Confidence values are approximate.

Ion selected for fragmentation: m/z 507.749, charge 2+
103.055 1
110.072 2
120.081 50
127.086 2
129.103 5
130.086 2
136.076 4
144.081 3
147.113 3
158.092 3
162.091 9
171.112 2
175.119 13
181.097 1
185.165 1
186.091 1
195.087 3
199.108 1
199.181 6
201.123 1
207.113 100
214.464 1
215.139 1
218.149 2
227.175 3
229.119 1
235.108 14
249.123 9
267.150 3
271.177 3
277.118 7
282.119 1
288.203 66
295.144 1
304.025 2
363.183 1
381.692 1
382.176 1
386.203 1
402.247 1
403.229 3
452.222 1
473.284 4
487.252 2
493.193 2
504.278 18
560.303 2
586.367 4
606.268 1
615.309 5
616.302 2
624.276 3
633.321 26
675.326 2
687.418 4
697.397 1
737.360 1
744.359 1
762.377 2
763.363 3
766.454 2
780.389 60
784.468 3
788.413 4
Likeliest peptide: SFFETDLR
Chance of being right: 0.99
Not ruled out: n/a
PTMs: none
Theoretical neutral mass: 1013.4818 Da
Taxon: Helicobacter cinaedi
Neutral mass: 1013.483 Da
Order not fixed by the main ion series: S1-F2
What each peak is:
103.055 1 ?
110.072 2 ?
120.081 50 imm(F)
127.086 2 ?
129.103 5 ?
130.086 2 ?
136.076 4 ?
144.081 3 ?
147.113 3 ?
158.092 3 y1-NH3
162.091 9 ?
171.112 2 ?
175.119 13 y1
181.097 1 ?
185.165 1 ?
186.091 1 ?
195.087 3 ?
199.108 1 ?
199.181 6 ?
201.123 1 internal DL-CO
207.113 100 a2
214.464 1 ?
215.139 1 ?
218.149 2 ?
227.175 3 ?
229.119 1 internal DL
235.108 14 b2
249.123 9 internal FE-CO
267.150 3 internal FF-CO
271.177 3 y2-NH3
277.118 7 internal FE
282.119 1 ?
288.203 66 y2
295.144 1 internal FF
304.025 2 ?
363.183 1 ?
381.692 1 y6-H2O++
382.176 1 b3
386.203 1 y3-NH3
402.247 1 ?
403.229 3 y3
452.222 1 ?
473.284 4 ?
487.252 2 y4-NH3
493.193 2 internal FETD
504.278 18 y4
560.303 2 ?
586.367 4 ?
606.268 1 ?
615.309 5 y5-H2O
616.302 2 ?
624.276 3 ?
633.321 26 y5
675.326 2 ?
687.418 4 ?
697.397 1 ?
737.360 1 ?
744.359 1 ?
762.377 2 y6-H2O
763.363 3 y6-NH3
766.454 2 ?
780.389 60 y6
784.468 3 ?
788.413 4 ?

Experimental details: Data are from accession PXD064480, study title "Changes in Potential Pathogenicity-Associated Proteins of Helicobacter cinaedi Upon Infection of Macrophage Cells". Species sampled: Helicobacter cinaedi CCUG 18818 = ATCC BAA-847. Sample details: strain: ATCC BAA-847. Digestion: trypsin. For these measurements the instrument was Q Exactive HF.